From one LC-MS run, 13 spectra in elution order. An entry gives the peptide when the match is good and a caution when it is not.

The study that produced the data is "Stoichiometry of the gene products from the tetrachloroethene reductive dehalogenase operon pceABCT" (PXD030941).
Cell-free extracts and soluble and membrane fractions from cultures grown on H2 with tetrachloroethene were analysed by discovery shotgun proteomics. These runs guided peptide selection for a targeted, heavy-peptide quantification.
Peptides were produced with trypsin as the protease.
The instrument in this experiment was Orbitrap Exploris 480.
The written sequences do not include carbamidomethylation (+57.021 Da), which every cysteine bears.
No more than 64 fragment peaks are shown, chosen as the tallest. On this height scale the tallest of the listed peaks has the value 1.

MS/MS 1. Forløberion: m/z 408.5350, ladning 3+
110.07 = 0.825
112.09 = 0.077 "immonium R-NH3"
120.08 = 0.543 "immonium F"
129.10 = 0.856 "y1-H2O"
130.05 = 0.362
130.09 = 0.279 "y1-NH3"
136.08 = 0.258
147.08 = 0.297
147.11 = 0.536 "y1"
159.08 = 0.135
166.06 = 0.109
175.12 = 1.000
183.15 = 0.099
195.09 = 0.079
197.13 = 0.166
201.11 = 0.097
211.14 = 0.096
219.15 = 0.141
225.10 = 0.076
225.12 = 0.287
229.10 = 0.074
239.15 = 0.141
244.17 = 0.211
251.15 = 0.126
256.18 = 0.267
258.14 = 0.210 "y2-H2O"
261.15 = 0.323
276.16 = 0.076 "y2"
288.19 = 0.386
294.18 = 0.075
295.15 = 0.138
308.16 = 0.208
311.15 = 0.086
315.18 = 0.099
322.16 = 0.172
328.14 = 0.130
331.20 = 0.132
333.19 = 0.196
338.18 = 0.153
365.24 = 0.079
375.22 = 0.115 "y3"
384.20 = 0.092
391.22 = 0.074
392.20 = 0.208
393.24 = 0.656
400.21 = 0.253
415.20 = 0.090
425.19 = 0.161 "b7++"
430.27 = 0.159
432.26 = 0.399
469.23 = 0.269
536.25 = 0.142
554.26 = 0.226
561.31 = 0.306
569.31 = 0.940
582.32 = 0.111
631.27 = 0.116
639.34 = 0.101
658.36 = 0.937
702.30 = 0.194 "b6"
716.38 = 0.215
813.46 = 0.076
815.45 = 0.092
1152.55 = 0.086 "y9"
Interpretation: ATREEDFVEK
Confidence: 90%
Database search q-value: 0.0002

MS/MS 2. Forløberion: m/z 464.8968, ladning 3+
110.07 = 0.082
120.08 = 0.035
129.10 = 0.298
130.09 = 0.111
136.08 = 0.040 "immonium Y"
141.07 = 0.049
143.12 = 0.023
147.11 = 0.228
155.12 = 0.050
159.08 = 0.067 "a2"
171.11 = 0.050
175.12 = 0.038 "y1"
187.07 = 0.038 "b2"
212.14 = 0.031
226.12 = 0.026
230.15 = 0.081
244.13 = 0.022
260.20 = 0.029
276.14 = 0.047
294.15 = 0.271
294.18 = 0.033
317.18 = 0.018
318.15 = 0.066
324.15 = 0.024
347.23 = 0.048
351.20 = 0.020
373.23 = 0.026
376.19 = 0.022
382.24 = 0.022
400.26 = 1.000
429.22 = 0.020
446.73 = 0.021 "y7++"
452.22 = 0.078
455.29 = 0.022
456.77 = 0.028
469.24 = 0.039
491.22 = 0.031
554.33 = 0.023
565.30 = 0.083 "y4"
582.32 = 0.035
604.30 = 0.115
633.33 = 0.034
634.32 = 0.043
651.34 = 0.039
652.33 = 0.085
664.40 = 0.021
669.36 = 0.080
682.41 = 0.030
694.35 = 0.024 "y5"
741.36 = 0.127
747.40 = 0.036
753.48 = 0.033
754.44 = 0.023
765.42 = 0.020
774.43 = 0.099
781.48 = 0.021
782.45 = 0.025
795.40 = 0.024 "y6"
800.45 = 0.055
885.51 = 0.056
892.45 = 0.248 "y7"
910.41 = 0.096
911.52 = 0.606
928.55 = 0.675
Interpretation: GEADKPTELYNR
Confidence: 90%
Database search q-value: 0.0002

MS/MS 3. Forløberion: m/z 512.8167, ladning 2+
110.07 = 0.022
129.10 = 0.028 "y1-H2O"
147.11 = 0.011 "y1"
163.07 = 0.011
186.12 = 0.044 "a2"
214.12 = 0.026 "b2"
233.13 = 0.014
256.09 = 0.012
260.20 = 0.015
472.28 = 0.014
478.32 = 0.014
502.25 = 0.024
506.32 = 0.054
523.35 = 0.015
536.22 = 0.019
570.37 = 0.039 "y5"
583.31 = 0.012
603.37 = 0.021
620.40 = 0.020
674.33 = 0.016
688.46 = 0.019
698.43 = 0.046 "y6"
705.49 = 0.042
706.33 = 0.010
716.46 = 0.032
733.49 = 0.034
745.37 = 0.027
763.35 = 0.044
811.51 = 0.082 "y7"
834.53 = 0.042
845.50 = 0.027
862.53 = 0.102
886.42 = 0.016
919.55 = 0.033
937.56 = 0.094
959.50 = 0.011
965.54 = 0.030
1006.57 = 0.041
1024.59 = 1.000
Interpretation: NVLQGPIRK
Confidence: 75%
Lower-ranked matches: something unlisted (confidence 25%)

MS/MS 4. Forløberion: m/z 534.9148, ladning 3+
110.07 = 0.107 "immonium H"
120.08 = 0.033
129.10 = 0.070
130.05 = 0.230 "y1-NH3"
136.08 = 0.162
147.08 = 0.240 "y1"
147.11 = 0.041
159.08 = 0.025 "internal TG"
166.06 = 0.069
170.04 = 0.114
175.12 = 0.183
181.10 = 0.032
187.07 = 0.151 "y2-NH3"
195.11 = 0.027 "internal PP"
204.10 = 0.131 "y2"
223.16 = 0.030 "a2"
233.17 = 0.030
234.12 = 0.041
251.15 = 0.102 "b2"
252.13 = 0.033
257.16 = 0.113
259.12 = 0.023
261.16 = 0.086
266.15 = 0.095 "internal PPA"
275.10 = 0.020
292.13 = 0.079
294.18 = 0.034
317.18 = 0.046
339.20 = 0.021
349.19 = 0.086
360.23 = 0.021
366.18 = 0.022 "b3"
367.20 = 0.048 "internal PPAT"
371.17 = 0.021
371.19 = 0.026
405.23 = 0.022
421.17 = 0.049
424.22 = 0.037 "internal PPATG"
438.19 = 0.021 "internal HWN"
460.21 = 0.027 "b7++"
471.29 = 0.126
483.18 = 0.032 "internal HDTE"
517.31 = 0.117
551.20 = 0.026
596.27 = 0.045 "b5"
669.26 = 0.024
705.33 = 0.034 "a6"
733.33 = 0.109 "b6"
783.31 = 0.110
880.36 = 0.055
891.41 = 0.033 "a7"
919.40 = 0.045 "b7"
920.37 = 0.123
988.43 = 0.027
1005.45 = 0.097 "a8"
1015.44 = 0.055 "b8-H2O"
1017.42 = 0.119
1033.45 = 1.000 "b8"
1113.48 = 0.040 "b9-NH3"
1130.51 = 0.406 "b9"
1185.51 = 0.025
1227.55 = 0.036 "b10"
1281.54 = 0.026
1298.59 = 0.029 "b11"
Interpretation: IHDTEHWNPPATGQ
Confidence: 99%
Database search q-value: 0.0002

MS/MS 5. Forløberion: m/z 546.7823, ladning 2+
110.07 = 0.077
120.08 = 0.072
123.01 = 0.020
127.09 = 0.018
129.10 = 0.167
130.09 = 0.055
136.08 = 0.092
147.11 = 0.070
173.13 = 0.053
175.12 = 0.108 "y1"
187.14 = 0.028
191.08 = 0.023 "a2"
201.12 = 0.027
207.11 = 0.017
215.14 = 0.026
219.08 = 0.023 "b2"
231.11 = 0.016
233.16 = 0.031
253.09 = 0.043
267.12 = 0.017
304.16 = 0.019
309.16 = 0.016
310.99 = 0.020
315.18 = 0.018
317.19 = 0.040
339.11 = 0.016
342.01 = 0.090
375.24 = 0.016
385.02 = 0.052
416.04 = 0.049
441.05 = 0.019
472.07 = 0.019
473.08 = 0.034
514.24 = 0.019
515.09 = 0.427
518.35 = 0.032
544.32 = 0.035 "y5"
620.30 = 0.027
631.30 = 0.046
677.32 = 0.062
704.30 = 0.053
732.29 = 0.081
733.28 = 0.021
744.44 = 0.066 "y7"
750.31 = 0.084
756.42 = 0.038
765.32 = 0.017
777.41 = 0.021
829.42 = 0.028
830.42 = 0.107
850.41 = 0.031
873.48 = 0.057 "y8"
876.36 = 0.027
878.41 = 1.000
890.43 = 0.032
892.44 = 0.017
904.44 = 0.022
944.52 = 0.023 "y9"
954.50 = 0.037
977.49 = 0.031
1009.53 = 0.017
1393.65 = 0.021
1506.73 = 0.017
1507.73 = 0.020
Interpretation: M(ox)AESLAQGIR isolated at M+1
Confidence: 65%
Lower-ranked matches: something unlisted (confidence 35%)

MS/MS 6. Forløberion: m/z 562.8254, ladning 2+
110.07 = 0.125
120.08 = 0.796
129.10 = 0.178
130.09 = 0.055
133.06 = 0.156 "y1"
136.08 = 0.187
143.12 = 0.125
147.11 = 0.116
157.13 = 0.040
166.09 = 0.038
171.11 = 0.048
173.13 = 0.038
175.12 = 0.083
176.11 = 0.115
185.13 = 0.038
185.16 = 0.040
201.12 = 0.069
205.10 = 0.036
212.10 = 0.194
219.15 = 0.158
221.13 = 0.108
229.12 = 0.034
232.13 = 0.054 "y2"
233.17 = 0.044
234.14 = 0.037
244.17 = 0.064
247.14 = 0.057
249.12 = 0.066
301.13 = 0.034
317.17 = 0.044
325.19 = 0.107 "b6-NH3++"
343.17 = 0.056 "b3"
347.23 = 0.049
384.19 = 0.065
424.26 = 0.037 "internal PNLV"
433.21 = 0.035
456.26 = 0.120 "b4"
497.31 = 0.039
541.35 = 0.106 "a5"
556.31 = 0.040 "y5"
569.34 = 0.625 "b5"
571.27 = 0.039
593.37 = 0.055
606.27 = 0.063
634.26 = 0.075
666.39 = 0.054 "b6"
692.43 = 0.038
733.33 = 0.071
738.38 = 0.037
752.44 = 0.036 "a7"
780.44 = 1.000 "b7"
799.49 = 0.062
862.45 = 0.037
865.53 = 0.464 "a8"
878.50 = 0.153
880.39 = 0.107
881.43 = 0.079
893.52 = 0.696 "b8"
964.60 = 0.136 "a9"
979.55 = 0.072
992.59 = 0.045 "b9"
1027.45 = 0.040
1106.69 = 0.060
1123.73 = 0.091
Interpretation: RADLIPNLVN
Confidence: 99%
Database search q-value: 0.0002

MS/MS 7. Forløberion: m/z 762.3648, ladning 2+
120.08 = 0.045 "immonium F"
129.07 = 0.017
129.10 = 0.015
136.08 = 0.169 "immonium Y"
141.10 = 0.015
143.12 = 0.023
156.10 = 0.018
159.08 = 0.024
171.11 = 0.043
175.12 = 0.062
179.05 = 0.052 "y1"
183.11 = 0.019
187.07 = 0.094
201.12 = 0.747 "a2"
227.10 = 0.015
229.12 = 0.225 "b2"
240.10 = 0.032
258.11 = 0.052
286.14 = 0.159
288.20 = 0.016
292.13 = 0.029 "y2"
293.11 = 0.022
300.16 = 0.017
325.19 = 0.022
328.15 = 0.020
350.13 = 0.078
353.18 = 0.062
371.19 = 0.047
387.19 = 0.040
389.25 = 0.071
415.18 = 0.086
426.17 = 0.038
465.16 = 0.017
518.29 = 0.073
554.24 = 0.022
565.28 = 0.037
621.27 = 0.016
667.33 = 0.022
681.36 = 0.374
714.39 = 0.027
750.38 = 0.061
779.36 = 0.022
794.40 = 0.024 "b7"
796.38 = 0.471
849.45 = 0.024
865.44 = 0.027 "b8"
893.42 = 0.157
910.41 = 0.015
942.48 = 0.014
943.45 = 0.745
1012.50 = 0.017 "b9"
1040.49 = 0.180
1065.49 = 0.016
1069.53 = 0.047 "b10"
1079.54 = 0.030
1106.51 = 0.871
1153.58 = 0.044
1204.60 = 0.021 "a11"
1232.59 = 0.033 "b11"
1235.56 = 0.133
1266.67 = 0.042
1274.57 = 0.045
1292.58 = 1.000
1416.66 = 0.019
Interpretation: DIIVSHEAFGYLC
Confidence: 55%
Lower-ranked matches: something unlisted (confidence 45%)

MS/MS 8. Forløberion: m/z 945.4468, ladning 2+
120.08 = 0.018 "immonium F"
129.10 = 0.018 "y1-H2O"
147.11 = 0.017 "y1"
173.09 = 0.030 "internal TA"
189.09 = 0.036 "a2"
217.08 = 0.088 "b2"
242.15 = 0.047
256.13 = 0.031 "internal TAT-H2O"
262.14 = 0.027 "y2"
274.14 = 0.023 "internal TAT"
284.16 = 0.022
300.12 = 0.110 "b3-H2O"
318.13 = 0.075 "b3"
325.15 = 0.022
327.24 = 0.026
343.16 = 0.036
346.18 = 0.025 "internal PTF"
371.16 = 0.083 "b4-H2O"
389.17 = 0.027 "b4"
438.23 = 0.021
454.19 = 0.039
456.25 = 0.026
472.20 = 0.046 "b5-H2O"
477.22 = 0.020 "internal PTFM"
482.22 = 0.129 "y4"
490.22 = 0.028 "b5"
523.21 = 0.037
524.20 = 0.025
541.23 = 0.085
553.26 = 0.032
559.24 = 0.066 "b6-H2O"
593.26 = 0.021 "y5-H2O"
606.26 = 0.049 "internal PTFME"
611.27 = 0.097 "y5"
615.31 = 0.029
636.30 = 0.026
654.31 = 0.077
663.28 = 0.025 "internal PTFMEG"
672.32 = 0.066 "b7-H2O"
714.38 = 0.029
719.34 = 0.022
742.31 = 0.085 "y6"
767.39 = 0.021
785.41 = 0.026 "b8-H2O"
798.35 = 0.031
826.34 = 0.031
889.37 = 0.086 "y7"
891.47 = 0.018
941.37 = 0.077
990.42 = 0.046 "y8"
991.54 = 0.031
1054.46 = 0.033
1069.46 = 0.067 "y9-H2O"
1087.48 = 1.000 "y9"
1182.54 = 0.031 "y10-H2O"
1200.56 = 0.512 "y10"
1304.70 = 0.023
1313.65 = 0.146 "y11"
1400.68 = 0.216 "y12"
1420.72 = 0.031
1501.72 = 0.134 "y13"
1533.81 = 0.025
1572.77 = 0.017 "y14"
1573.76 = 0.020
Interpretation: SETATSILPTFMEGYDK
Confidence: 99%
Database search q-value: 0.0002

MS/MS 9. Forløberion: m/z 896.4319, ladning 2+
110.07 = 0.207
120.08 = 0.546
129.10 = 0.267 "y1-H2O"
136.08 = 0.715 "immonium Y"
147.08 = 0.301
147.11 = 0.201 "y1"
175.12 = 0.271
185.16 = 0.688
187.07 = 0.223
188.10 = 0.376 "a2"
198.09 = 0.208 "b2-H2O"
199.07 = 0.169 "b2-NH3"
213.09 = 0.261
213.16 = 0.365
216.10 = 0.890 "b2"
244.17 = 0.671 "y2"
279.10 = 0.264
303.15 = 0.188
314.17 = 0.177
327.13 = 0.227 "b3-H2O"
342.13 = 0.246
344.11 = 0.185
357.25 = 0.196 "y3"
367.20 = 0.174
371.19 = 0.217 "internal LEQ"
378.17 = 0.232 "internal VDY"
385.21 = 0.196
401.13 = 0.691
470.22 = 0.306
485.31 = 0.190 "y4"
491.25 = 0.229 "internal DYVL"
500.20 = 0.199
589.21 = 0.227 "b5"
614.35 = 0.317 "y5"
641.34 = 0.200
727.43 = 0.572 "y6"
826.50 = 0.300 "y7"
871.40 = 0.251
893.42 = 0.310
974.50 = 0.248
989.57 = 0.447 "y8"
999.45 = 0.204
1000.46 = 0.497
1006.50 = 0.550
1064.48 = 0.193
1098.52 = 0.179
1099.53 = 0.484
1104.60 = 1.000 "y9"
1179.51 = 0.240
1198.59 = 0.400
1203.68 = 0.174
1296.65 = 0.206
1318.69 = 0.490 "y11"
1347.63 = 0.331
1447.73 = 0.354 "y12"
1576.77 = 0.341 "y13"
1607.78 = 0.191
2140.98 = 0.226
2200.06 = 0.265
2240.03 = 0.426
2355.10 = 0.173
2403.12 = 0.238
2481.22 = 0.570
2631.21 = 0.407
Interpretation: NTEEDVDYVLEQLPK
Confidence: 99%
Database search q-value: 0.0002

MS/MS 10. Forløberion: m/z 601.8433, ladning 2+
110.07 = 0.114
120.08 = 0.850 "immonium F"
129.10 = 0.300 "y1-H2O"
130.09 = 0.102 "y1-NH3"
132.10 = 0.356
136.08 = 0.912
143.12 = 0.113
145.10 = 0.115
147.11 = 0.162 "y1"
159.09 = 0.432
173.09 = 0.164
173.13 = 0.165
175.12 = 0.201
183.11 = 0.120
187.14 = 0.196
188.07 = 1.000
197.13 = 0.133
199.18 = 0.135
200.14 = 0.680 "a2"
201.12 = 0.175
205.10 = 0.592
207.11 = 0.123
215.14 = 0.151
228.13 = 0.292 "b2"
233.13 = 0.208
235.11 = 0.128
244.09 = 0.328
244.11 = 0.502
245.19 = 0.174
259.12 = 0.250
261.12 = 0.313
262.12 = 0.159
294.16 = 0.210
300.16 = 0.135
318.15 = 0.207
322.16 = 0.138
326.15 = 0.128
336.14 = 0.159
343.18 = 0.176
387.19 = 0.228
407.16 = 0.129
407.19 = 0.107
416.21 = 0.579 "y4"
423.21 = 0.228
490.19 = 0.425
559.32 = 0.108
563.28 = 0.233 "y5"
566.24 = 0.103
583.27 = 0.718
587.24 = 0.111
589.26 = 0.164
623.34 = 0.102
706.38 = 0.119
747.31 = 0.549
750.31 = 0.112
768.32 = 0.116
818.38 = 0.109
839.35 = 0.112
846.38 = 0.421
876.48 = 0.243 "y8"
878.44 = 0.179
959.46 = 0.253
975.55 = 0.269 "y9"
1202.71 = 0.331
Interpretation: NIVSLLFPDGK
Confidence: 75%
Lower-ranked matches: something unlisted (confidence 25%)

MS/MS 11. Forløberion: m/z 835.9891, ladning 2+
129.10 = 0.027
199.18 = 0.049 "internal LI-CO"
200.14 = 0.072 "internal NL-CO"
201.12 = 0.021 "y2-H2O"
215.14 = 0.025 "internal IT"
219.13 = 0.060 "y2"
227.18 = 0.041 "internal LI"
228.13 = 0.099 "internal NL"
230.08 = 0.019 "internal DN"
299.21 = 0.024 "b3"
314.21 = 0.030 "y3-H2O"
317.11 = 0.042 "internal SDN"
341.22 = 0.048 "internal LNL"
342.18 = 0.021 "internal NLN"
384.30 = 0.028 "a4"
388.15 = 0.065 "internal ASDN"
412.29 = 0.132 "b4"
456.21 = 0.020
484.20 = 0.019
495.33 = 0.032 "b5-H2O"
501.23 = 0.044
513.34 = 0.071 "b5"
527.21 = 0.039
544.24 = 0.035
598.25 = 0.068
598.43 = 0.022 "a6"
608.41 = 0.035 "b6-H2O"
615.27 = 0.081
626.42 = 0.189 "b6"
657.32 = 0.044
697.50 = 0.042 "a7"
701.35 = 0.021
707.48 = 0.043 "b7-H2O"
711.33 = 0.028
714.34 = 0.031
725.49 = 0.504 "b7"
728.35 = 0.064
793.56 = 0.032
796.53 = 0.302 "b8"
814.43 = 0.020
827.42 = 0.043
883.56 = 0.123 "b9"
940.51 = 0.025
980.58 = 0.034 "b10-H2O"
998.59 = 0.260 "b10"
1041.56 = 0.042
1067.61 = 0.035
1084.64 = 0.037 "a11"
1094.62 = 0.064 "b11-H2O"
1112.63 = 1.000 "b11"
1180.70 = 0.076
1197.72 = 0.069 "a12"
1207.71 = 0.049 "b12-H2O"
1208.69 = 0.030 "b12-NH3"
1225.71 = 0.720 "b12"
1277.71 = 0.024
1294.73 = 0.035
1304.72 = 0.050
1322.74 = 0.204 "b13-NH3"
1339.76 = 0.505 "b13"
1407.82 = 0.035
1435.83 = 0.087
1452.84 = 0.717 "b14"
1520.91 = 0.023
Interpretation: KGLITLVASDNLNLLS
Confidence: 99%
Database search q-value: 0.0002

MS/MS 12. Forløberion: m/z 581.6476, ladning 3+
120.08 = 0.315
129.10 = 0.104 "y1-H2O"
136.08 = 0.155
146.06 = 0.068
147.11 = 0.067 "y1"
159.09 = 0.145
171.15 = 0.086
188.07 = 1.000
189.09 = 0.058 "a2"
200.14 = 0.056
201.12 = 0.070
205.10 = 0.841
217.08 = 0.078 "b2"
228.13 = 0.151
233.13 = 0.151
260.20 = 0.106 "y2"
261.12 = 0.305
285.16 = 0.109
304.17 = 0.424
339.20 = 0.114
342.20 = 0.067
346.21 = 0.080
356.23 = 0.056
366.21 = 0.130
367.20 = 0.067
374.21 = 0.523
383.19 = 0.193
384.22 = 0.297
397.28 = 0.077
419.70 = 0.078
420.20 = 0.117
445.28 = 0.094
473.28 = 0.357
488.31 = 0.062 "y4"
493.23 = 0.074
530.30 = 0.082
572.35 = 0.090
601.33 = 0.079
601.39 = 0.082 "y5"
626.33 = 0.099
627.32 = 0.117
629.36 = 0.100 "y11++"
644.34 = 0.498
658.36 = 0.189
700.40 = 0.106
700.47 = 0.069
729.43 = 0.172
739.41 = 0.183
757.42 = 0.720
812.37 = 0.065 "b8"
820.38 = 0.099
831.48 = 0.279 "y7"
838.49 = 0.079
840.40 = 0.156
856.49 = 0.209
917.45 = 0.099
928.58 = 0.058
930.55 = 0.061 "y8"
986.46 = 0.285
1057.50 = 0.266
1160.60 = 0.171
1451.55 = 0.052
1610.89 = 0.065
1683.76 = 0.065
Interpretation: SENPGLDVVTEILDIK isolated at M+1
Confidence: 90%
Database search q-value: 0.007

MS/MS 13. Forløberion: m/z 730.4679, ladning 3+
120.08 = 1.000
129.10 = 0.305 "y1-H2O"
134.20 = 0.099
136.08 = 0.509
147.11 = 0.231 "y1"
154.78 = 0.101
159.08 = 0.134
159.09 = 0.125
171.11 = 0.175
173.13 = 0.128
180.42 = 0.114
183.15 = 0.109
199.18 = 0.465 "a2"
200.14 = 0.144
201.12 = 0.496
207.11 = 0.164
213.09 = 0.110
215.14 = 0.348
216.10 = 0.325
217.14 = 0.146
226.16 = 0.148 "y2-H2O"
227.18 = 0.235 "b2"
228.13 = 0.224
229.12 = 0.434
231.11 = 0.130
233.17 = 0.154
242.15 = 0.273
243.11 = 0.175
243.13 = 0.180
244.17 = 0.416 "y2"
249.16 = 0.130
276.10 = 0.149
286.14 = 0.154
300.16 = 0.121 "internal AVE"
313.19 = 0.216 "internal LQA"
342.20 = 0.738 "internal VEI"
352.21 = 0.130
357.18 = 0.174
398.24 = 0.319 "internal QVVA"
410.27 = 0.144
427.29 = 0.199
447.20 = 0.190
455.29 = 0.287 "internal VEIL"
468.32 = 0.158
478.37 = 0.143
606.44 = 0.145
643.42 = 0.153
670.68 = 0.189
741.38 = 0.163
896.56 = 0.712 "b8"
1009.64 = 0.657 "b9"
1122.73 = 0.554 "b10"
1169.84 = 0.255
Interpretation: LITLRAVEILQAIQVVAIPK isolated at M+1
Confidence: 85%
Lower-ranked matches: something unlisted (confidence 15%)
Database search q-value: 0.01